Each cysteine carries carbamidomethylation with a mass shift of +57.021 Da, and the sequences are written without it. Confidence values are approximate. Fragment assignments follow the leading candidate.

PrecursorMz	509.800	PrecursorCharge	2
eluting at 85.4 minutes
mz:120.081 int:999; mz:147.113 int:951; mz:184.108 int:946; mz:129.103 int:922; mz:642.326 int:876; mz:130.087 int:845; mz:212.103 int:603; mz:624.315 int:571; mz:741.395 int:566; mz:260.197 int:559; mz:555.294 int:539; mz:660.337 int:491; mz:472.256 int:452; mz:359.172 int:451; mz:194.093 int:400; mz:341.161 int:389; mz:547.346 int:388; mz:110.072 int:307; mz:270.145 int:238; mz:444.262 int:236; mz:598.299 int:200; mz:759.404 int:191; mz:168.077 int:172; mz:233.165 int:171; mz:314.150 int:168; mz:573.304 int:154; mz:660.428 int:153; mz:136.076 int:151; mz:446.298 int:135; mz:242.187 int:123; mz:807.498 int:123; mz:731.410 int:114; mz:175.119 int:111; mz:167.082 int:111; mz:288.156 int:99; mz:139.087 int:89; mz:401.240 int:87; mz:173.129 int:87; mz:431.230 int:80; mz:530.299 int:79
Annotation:
  147.113 y1
  260.197 y2
  446.298 y4
  547.346 y5
  660.428 y6
  807.498 y7
  212.103 b2
  359.172 b3
  472.256 b4
  573.304 b5
  660.337 b6
  759.404 b7
  129.103 y1-H2O
  130.087 y1-NH3
  242.187 y2-H2O
  194.093 b2-H2O
  341.161 b3-H2O
  555.294 b5-H2O
  642.326 b6-H2O
  741.395 b7-H2O
  184.108 a2
  444.262 a4
  731.410 a7
  270.145 internal TSV-H2O
  288.156 internal TSV
  401.240 internal ITSV
  120.081 imm. F
ID: QT(-h2o)FITSVIK [90%]
Mods: dehydration on T2; Calculated mass: 1017.5859 Da; Bond coverage: 7 of 8; Observed mass: 1017.585 Da; Residues the ladder does not order: Q1-T2

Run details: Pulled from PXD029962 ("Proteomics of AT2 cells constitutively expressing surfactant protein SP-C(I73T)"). The biological source of the sample is Mus musculus. Conditions of this sample: strain: C57BL/6J; material: isolated lung alveolar type 2 cells; genotype: Sftpc I73T knock-in (I73T/CreERT). The digest was prepared with trypsin. Setup: Q Exactive HF, HCD.